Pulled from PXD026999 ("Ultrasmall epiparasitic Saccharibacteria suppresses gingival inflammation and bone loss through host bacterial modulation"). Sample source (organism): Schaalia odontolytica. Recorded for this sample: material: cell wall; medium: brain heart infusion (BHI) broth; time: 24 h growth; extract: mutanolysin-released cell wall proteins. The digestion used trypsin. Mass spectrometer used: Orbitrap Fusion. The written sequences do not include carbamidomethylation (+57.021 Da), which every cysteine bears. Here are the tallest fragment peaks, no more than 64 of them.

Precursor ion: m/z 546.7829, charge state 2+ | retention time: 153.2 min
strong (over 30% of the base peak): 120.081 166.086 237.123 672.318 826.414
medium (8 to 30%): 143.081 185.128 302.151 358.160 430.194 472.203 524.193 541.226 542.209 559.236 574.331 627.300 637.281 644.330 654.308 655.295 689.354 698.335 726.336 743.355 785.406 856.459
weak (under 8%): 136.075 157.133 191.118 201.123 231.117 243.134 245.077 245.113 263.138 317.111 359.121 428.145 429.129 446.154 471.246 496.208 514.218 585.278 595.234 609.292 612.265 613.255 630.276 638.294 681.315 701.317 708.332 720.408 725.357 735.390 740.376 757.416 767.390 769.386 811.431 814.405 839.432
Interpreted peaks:
| m/z | ion |
|---|---|
| 166.086 | y1 |
| 237.123 | y2 |
| 201.123 | b2 |
| 430.194 | b4 |
| 559.236 | b5 |
| 672.318 | b6 |
| 785.406 | b7 |
| 541.226 | b5-H2O |
| 542.209 | b5-NH3 |
| 654.308 | b6-H2O |
| 655.295 | b6-NH3 |
| 767.390 | b7-H2O |
| 143.081 | int. AA |
| 157.133 | int. IA-CO |
| 185.128 | int. IA |
| 243.134 | int. EL |
| 245.077 | int. DE |
| 317.111 | int. SND |
| 358.160 | int. DEL |
| 359.121 | int. NDE |
| 446.154 | int. SNDE |
| 471.246 | int. DELI |
| 472.203 | int. NDEL |
| 120.081 | imm F |
Peptide: LSNDELIAAF
Match probability: 99%
Next best: -
Modifications: none
Chemical formula: C49H77N11O17
Precursor error: +1.2 ppm
Backbone bonds with an ion: 7 of 9
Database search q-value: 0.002
Protein: Large ribosomal subunit protein bL12 (rplL, A0A0V8S033)
Protein positions: 4-13
Species: Schaalia odontolytica
Cleavage: one end was not made by the enzyme
Residues whose order the peaks leave open: L1-S2, N3-D4